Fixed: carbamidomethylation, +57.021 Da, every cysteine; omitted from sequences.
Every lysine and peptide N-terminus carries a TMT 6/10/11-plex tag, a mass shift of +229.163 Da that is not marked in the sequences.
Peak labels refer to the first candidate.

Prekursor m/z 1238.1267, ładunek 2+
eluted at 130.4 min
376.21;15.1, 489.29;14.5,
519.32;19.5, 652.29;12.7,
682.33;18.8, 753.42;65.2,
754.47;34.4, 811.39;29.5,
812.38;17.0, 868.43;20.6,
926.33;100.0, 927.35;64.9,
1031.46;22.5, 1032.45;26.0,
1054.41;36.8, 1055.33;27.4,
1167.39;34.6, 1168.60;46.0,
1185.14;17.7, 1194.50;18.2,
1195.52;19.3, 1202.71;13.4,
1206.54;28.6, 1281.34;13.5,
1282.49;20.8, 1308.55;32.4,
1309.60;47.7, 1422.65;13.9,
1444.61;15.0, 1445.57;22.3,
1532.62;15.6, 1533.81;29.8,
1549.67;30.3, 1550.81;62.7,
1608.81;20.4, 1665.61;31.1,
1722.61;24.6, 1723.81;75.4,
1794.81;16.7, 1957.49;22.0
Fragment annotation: 376.21 = y1 +K, 489.29 = y2 +I, 652.29 = y3 +Y, 753.42 = y4 +T, 868.43 = y5 +D, 1031.46 = y6 +Y, 1194.50 = y7 +Y, 1308.55 = y8 +N, 1549.67 = y10 +QI, 519.32 = b3 +AAF, 682.33 = b4 +Y, 811.39 = b5 +E, 926.33 = b6 +D, 1054.41 = b7 +Q, 1167.39 = b8 +I, 1444.61 = b10 +NY, 1722.61 = b12 +YD, 1532.62 = y10-NH3, 754.47 = y4 isotope, 812.38 = b5 isotope, 927.35 = b6 isotope, 1055.33 = b7 isotope
Match: AAFYEDQINYYDTYIK
Posterior probability: 99%
Mods: only the fixed ones
Theoretical neutral mass: 2474.2411 Da
Bond coverage: 13 of 15
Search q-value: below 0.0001
Protein match: Ras GTPase-activating-like protein IQGAP2 (Iqgap2, Q3UQ44)
Organism: Mus musculus
Order not shown by the fragments: A1-F3

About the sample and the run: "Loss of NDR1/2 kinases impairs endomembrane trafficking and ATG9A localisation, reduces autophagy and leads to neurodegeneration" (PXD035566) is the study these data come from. This one is from Mus musculus. Proteolysis was carried out with trypsin. How were the spectra acquired? On Orbitrap Eclipse, using CID. Low-resolution MS/MS; allow 0.5 m/z on fragment masses.